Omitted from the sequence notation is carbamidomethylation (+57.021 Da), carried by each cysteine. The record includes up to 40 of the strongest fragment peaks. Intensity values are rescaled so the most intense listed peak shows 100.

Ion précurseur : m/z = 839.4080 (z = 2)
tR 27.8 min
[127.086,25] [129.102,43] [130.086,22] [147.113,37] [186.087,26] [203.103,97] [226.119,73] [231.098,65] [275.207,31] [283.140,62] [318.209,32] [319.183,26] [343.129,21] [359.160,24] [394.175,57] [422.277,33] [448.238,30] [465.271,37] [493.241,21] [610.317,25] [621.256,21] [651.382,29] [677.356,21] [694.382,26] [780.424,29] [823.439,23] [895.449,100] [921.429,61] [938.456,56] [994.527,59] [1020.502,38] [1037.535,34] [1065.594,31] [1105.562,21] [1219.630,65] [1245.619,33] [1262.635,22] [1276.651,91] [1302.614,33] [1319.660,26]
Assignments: none made
First choice: no peptide assigned
Precursor neutral mass: 1676.801 Da

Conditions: Species of origin: Mus musculus. Sample conditions: material: liver; extract: carbamyl-lysine peptide immunoenrichment. The proteins had been digested by trypsin. The mass spectrometer used was Orbitrap Fusion Lumos, with HCD as the fragmentation method.